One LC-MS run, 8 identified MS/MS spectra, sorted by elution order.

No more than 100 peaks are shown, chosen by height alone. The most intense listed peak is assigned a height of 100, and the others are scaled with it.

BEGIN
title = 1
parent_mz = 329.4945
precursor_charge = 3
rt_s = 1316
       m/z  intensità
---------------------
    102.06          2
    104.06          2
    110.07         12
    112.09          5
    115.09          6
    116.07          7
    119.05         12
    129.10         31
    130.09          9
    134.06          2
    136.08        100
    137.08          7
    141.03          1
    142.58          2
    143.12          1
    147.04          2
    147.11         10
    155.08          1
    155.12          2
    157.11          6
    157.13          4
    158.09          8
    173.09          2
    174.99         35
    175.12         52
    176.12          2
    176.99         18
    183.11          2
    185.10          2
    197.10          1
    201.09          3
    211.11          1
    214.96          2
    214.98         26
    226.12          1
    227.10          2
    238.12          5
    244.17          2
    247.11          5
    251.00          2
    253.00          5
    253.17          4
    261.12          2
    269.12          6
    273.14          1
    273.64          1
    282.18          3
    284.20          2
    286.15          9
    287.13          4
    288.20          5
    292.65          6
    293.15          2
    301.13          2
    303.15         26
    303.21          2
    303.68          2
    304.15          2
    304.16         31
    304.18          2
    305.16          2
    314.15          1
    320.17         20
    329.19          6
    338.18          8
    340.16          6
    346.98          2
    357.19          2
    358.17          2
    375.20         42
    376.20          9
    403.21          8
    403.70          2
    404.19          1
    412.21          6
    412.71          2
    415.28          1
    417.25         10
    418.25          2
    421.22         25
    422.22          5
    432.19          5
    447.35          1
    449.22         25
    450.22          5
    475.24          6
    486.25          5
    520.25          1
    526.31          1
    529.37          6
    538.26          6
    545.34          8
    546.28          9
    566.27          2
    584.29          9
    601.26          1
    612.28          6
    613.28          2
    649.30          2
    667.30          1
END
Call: YREYAER (99%)
Matched intensity: 56% | Backbone bonds with an ion: 6 of 6 | Protein's organism: Homo sapiens | Precursor neutral mass: 985.462 Da | Order not shown by the fragments: none
Annotation:
ion	m/z
y_1	175.12
y_2	304.16
y_3	375.20
y_4	538.26
y_5	667.30
y_6^2	412.21
b_2	320.17
b_3	449.22
b_4	612.28
y_1-18	157.11
y_1-17	158.09
y_2-18	286.15
y_2-17	287.13
y_3-18	357.19
y_3-17	358.17
y_4-18	520.25
y_4-17^2	261.12
y_5-18	649.30
y_6-17^2	403.70
b_2-17	303.15
b_3-17	432.19
a_3	421.22
a_4	584.29
int(AE-28)	173.09
int(AE)	201.09
Imm-E	102.06
Imm-R-17	112.09
Imm-Y	136.08
Imm-Y iso1	137.08
y_1 iso1	176.12
b_2-17 iso1	304.15
y_2 iso1	305.16
y_3 iso1	376.20
y_6^2 iso1	412.71
a_3 iso1	422.22
b_3 iso1	450.22
b_4 iso1	613.28

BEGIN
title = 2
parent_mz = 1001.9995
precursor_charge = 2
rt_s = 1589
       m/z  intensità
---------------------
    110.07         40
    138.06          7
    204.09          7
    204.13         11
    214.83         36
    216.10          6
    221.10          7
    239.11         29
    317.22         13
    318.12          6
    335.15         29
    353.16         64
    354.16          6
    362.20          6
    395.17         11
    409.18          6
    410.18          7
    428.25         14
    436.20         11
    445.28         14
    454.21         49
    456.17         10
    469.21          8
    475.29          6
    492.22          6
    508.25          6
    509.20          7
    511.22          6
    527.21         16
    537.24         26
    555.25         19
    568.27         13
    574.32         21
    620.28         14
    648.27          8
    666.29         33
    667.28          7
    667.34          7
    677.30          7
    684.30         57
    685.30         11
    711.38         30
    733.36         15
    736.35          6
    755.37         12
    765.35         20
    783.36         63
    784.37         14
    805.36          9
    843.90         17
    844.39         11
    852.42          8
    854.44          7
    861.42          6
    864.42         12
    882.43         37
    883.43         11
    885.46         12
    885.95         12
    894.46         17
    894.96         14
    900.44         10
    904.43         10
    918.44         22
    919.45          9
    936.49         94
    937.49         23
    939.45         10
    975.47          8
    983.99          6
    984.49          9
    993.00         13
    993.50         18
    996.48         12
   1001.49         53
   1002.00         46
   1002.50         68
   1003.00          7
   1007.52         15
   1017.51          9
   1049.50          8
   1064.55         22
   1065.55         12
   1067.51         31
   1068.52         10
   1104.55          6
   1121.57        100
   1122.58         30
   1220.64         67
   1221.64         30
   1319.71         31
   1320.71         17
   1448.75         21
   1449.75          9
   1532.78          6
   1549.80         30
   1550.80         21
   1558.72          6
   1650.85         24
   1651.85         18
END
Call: SQHTTEVVGGAPQHEQIGK (99%)
Matched intensity: 83% | Backbone bonds with an ion: 15 of 18 | Protein's organism: Homo sapiens | Precursor neutral mass: 2001.984 Da | Order not shown by the fragments: S1-Q2, P12-Q13, G18-K19
Annotation:
ion	m/z
y_2	204.13
y_3	317.22
y_4	445.28
y_5	574.32
y_6	711.38
y_8	936.49
y_9	1007.52
y_10	1064.55
y_11	1121.57
y_12	1220.64
y_13	1319.71
y_14	1448.75
y_15	1549.80
y_16	1650.85
y_17^2	894.46
b_2	216.10
b_3	353.16
b_4	454.21
b_5	555.25
b_6	684.30
b_7	783.36
b_8	882.43
b_9	939.45
b_10	996.48
b_11	1067.51
b_15	1558.72
b_16^2	843.90
b_17^2	900.44
y_4-17	428.25
y_11-17	1104.55
y_15-17	1532.78
y_17-18^2	885.46
b_3-18	335.15
b_4-18	436.20
b_5-18	537.24
b_6-18	666.29
b_7-18	765.35
b_8-18	864.42
b_11-18	1049.50
a_7	755.37
a_8	854.44
p-18^2	993.00
p^2	1002.00
int(HT-18)	221.10
int(HT)	239.11
int(QHE)	395.17
int(HTTE)	469.21
int(PQHE)	492.22
int(HEQI)	508.25
int(PQHEQ)	620.28
int(PQHEQI)	733.36
Imm-H	110.07
b_3 iso1	354.16
b_6-18 iso1	667.28
b_6 iso1	685.30
b_7 iso1	784.37
b_16^2 iso1	844.39
b_8 iso1	883.43
y_17^2 iso1	894.96
y_8 iso1	937.49
p-18^2 iso1	993.50
p^2 iso1	1002.50
p^2 iso2	1003.00
y_10 iso1	1065.55
b_11 iso1	1068.52
y_11 iso1	1122.58
y_12 iso1	1221.64
y_13 iso1	1320.71
y_14 iso1	1449.75
y_15 iso1	1550.80
y_16 iso1	1651.85

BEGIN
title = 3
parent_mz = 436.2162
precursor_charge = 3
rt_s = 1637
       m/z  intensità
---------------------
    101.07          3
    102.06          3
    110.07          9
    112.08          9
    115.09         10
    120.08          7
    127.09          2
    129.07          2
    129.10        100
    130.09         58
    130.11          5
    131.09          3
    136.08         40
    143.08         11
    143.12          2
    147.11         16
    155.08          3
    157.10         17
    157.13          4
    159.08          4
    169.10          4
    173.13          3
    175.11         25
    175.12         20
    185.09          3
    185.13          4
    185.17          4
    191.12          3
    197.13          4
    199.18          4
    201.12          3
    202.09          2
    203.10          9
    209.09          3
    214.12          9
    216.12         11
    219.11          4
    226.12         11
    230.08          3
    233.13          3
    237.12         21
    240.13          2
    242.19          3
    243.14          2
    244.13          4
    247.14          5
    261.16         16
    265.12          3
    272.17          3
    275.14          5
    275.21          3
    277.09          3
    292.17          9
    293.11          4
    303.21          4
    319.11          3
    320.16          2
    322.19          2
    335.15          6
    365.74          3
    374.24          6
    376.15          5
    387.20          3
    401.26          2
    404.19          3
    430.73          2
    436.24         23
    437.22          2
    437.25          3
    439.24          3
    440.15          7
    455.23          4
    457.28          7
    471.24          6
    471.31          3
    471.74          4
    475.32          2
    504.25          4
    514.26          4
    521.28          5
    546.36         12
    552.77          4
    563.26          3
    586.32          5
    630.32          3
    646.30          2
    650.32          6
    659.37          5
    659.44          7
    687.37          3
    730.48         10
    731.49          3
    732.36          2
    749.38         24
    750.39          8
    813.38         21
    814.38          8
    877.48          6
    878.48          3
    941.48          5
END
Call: TTYKYEM[+15.9949]INK (99%)
Matched intensity: 54% | Backbone bonds with an ion: 8 of 9 | Precursor neutral mass: 1305.627 Da | Order not shown by the fragments: none
Annotation:
ion	m/z
y_1	147.11
y_2	261.16
y_3	374.24
y_4	521.28
y_5	650.32
y_6	813.38
y_7	941.48
y_7^2	471.24
y_8^2	552.77
b_2	203.10
y_1-18	129.10
y_1-17	130.09
y_2-18	243.14
y_2-17	244.13
y_4-64	457.28
y_4-17	504.25
y_5-64	586.32
y_6-64	749.38
y_7-64	877.48
y_7-64^2	439.24
b_2-18	185.09
b_5-18^2	320.16
a_2	175.11
int(YEM[+15.9949])	440.15
int(YKY)	455.23
Imm-E	102.06
Imm-Y	136.08
y_1-18 iso1	130.11
y_1-17 iso1	131.09
y_7^2 iso1	471.74
y_6-64 iso1	750.39
y_6 iso1	814.38
y_7-64 iso1	878.48

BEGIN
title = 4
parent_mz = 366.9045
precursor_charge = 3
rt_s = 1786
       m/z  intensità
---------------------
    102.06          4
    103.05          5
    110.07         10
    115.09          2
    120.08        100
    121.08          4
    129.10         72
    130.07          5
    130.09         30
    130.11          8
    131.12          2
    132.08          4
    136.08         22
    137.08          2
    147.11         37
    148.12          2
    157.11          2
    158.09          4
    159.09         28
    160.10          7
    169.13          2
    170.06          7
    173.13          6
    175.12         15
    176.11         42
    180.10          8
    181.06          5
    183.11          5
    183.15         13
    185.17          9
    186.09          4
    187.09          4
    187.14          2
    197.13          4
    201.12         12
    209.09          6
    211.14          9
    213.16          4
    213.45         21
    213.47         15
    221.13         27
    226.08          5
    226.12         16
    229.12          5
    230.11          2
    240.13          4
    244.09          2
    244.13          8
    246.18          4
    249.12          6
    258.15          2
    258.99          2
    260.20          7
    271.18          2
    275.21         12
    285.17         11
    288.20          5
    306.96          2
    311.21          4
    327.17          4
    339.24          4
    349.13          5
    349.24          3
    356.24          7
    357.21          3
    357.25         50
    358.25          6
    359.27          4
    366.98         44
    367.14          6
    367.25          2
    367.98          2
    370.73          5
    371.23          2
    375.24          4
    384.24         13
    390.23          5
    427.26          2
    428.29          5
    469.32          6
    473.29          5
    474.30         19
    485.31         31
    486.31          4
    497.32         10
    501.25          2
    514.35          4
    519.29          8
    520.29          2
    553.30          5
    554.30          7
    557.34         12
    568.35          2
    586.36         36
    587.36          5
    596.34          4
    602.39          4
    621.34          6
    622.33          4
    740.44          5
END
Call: RQVLKDLVK (90%)
Matched intensity: 22% | Backbone bonds with an ion: 6 of 8 | Precursor neutral mass: 1097.692 Da | Order not shown by the fragments: R1-Q2, K5-D6
Annotation:
ion	m/z
y_1	147.11
y_2	246.18
y_3	359.27
y_5	602.39
b_2	285.17
b_3	384.24
b_4	497.32
b_6	740.44
b_6^2	370.73
b_7^2	427.26
y_1-18	129.10
y_1-17	130.09
y_6-18^2	349.24
a_3	356.24
a_4	469.32
y_1-18 iso1	130.11
y_1 iso1	148.12
b_6^2 iso1	371.23
Apparently also in the isolation window: FTGAPLK (2+), giving b_2 249.12, y_2 260.20, y_3 357.25, y_4 428.29, y_5 485.31, y_6 586.36

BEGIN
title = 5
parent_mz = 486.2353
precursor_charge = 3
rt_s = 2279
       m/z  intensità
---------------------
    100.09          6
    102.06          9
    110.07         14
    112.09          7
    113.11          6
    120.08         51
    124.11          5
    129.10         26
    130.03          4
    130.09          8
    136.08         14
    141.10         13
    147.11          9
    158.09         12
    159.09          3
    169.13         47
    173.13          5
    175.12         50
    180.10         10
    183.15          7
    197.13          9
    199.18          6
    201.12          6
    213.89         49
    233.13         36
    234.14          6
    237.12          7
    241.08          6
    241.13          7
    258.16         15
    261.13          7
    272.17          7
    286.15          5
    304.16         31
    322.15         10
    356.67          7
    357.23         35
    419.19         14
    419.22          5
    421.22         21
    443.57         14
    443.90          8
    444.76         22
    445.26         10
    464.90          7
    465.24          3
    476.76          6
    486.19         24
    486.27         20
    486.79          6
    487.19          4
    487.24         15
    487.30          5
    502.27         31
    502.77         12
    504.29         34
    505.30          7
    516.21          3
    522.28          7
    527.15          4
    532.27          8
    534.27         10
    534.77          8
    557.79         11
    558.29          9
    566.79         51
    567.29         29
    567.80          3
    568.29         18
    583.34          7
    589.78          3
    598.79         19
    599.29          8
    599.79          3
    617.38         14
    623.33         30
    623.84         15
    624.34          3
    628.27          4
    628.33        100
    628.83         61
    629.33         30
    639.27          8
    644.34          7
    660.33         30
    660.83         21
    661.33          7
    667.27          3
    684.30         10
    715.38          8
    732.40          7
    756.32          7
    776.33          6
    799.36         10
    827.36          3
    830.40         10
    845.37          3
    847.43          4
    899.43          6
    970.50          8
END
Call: M[+15.9949]LEDRDLFVM[+15.9949]R (99%)
Matched intensity: 39% | Backbone bonds with an ion: 7 of 10 | Protein's organism: Homo sapiens | Precursor neutral mass: 1455.684 Da | Order not shown by the fragments: M1-L2, R5-D6, L7-F8
Annotation:
ion	m/z
y_1	175.12
y_2	322.15
y_3	421.22
y_7^2	476.76
y_8^2	534.27
y_9^2	598.79
b_2	261.13
b_6	776.33
y_1-17	158.09
y_2-64	258.16
y_3-64	357.23
y_4-64	504.29
y_5-64	617.38
y_6-64	732.40
y_7-64^2	444.76
y_8-64^2	502.27
y_9-64^2	566.79
y_9-18^2	589.78
b_2-64	197.13
a_2	233.13
p-64^3	464.90
int(EDRD)	516.21
Imm-E	102.06
Imm-R-17	112.09
Imm-F	120.08
a_2 iso1	234.14
y_7-64^2 iso1	445.26
p-64^3 iso1	465.24
y_8-64^2 iso1	502.77
y_4-64 iso1	505.30
y_8^2 iso1	534.77
y_9-64^2 iso1	567.29
y_9-64^2 iso2	567.80
y_9^2 iso1	599.29
y_9^2 iso2	599.79

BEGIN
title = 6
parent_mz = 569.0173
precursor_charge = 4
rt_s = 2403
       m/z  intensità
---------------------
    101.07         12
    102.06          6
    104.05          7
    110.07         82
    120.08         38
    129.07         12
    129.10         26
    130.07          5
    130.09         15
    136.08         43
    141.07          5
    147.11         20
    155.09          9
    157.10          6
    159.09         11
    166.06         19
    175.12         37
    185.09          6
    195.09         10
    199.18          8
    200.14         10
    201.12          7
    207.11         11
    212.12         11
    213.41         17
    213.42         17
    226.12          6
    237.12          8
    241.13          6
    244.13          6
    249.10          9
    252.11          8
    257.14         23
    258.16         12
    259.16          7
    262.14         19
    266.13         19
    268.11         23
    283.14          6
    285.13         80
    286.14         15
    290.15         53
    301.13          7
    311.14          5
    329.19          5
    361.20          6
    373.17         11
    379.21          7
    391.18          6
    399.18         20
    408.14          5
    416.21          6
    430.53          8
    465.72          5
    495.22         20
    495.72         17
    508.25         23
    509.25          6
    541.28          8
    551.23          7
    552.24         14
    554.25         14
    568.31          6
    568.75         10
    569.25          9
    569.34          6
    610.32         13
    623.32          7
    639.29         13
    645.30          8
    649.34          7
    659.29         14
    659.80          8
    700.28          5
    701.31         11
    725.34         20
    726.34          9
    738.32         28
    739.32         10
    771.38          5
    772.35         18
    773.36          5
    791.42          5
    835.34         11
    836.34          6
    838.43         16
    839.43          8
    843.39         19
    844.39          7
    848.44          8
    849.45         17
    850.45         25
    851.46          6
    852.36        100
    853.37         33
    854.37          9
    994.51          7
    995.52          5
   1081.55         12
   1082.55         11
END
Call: HQLEMPGHYSHLAAFYEDK (99%)
Matched intensity: 33% | Backbone bonds with an ion: 13 of 18 | Protein's organism: Homo sapiens | Precursor neutral mass: 2272.040 Da | Order not shown by the fragments: H1-Q2, P6-H8, Y9-H11
Annotation:
ion	m/z
y_1	147.11
y_2	262.14
y_3	391.18
y_4	554.25
y_5	701.31
y_6	772.35
y_7	843.39
b_2	266.13
b_3	379.21
b_4	508.25
b_5	639.29
b_8^2	465.72
b_11^2	659.29
y_1-18	129.10
y_1-17	130.09
y_2-18	244.13
y_3-18	373.17
b_2-17	249.10
b_3-18	361.20
int(YED)	408.14
Imm-Q	101.07
Imm-E	102.06
Imm-M	104.05
Imm-H	110.07
Imm-F	120.08
Imm-Y	136.08
b_4 iso1	509.25
b_11^2 iso1	659.80
y_6 iso1	773.36
y_7 iso1	844.39

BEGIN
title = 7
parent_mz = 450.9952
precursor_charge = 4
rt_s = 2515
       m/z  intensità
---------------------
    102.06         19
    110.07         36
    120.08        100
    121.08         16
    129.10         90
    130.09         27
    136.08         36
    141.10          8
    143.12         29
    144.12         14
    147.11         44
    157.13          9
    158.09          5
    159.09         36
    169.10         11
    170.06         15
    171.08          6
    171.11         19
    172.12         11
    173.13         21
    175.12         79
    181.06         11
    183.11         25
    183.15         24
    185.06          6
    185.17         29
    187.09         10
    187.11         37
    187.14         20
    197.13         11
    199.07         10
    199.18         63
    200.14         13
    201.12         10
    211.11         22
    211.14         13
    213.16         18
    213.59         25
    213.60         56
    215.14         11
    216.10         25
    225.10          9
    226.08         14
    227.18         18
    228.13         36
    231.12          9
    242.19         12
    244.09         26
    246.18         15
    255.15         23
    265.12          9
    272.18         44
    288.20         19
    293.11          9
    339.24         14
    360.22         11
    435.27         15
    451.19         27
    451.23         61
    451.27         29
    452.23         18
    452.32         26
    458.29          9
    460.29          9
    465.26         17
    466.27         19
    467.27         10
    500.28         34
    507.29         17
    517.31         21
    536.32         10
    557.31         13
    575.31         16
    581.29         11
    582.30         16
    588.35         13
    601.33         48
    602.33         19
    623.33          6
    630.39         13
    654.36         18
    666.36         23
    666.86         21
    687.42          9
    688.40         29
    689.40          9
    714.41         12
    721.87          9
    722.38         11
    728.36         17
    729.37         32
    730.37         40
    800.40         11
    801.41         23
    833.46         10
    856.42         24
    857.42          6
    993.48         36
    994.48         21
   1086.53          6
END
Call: ILNEPLKHSDFFNVK (99%)
Matched intensity: 29% | Backbone bonds with an ion: 9 of 14 | Protein's organism: Homo sapiens | Precursor neutral mass: 1799.952 Da | Order not shown by the fragments: N3-E4, P5-K7, S9-D10
Annotation:
ion	m/z
y_1	147.11
y_2	246.18
y_3	360.22
y_4	507.29
y_5	654.36
y_7	856.42
y_8	993.48
y_11^2	666.36
b_2	227.18
y_1-18	129.10
y_1-17	130.09
y_12-18^2	721.87
y_12-17^2	722.38
a_2	199.18
int(PLK)	339.24
Imm-E	102.06
Imm-H	110.07
Imm-F	120.08
Imm-F iso1	121.08
y_11^2 iso1	666.86
y_7 iso1	857.42
y_8 iso1	994.48

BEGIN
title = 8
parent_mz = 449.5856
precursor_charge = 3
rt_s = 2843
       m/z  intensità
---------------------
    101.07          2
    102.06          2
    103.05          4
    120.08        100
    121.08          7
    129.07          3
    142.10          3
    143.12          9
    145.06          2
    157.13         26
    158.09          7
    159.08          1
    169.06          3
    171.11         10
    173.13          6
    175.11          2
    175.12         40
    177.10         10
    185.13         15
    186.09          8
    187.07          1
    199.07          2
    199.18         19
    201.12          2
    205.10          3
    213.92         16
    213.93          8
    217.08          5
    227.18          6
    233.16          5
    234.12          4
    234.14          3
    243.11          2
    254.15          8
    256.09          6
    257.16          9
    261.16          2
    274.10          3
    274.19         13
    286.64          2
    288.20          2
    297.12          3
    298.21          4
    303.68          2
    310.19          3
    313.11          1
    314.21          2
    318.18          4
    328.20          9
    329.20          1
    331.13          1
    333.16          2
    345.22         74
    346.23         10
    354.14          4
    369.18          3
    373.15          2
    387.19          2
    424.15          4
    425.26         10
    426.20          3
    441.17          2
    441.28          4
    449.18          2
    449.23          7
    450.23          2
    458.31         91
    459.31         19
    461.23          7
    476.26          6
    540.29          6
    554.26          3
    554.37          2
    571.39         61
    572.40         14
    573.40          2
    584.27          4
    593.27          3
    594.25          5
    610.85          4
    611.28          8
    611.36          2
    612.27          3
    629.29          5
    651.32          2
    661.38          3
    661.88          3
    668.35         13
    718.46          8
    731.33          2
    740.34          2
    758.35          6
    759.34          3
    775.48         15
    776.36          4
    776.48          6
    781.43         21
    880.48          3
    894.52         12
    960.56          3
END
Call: IGSEGQGFLIAVR (99%)
Matched intensity: 76% | Backbone bonds with an ion: 9 of 12 | Protein's organism: Homo sapiens | Precursor neutral mass: 1345.735 Da | Order not shown by the fragments: I1-G2, S3-E4, G5-Q6
Annotation:
ion	m/z
y_1	175.12
y_2	274.19
y_3	345.22
y_4	458.31
y_5	571.39
y_6	718.46
y_7	775.48
y_9	960.56
b_2	171.11
b_4	387.19
b_7	629.29
b_8	776.36
y_1-17	158.09
y_2-17	257.16
y_3-17	328.20
y_4-17	441.28
y_5-17	554.37
b_4-18	369.18
b_5-18	426.20
b_6-18	554.26
b_7-18	611.28
b_8-18	758.35
a_2	143.12
int(GS)	145.06
int(IA-28)	157.13
int(EG-28)	159.08
int(EG-18)	169.06
int(GF-28)	177.10
int(IA)	185.13
int(GQ)	186.09
int(EG)	187.07
int(SE-18)	199.07
int(LI-28)	199.18
int(GF)	205.10
int(SE)	217.08
int(LI)	227.18
int(FL-28)	233.16
int(GQG)	243.11
int(GSE-18)	256.09
int(FL)	261.16
int(GSE)	274.10
int(LIA)	298.21
int(GFL)	318.18
int(GSEG)	331.13
int(QGF)	333.16
Imm-Q	101.07
Imm-E	102.06
Imm-F	120.08
Imm-F iso1	121.08
y_3 iso1	346.23
y_4 iso1	459.31
y_5 iso1	572.40
y_5 iso2	573.40
b_8-18 iso1	759.34
y_7 iso1	776.48

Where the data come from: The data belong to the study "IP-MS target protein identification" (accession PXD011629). The sample: material: SDS-PAGE gel band of immunoprecipitate; treatment: immunoprecipitation with monoclonal antibody; extract: antibody pull-down, in-gel digest. The digest was prepared with trypsin. The data were collected using HCD fragmentation.